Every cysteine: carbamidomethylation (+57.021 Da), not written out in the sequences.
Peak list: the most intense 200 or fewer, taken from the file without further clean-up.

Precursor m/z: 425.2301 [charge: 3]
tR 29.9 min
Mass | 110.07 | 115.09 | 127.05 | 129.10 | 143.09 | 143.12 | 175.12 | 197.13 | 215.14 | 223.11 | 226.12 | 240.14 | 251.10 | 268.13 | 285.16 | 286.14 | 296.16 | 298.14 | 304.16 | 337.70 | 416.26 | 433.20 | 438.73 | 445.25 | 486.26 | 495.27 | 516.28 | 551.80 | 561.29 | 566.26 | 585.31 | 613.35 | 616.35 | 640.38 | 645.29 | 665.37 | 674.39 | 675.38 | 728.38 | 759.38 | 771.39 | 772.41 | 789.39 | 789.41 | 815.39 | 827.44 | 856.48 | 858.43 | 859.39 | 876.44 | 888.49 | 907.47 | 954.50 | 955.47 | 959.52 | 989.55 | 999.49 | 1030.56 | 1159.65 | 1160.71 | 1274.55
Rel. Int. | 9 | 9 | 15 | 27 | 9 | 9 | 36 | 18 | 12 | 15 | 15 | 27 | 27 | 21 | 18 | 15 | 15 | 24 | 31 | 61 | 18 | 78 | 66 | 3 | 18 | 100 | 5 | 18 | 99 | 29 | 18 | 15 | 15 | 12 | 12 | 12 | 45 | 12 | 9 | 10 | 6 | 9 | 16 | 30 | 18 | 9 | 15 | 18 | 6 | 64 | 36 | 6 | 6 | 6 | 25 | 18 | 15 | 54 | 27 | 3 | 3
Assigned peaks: 175.12 is y1 +R; 304.16 is y2 +E; 433.20 is y3 +E; 561.29 is y4 +K; 674.39 is y5 +L; 337.70 is y5++; 789.41 is y6 +D; 876.44 is y7 +S; 438.73 is y7++; 495.27 is y8++ +L; 551.80 is y9++ +L; 1159.65 is y10 +G; 285.16 is b3 +NGL; 771.39 is y6-H2O; 858.43 is y7-H2O; 486.26 is y8-H2O++; 268.13 is b3-NH3
Ranked matches:
- NGLLSDLKEER, probability 99%
Elemental formula: C53H92N16O20; Monoisotopic mass: 1272.6674 Da; Intensity explained: 53%; Backbone bonds with an ion: 10 of 10; Neutral mass: 1272.668 Da; Order taken from the database: none

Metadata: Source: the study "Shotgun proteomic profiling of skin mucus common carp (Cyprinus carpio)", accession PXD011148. Source species: Cyprinus carpio. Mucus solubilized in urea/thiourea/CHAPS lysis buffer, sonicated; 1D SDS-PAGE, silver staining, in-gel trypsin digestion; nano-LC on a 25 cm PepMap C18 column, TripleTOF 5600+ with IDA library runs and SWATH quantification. The sample: material: skin mucus; treatment: Ichthyophthirius multifiliis exposure by cohabitation; time: 1 day post-exposure; group: exposed 1 day. Proteins were subjected to digestion with trypsin. Run on TripleTOF 5600.